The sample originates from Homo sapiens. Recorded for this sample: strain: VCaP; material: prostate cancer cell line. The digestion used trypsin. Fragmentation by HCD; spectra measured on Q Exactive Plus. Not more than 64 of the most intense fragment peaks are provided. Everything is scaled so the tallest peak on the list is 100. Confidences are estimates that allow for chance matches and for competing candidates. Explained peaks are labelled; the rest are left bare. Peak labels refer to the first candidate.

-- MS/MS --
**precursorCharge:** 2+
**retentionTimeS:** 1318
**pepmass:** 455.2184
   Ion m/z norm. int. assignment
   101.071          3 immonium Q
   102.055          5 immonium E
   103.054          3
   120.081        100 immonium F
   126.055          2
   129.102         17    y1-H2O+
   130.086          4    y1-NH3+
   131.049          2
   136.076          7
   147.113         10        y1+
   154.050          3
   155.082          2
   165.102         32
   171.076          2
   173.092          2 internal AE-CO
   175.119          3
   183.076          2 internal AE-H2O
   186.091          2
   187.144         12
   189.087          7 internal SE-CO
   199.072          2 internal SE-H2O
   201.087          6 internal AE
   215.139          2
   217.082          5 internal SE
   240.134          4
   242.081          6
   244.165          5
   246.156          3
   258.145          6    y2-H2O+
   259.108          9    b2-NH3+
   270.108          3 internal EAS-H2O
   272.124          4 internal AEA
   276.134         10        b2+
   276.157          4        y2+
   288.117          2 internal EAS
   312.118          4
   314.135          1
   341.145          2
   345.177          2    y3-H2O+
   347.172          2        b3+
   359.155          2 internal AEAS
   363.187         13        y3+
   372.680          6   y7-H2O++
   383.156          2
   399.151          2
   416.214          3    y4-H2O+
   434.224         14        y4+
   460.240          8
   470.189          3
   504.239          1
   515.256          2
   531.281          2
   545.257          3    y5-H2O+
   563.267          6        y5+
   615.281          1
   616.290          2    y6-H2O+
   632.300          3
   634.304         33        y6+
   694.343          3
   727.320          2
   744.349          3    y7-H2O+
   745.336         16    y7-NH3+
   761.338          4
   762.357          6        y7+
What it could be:
1. FQAEASEK (99%)
Modifications: none; Elemental formula: C39H60N10O15; Calculated mass: 908.4240 Da; Mass error: -1.9 ppm; Bonds covered: 7 of 7; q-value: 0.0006; Protein: Melanoma-associated antigen D2 (MAGED2, Q9UNF1); Residues: 14-21; Species: Homo sapiens; Residues whose order the peaks leave open: none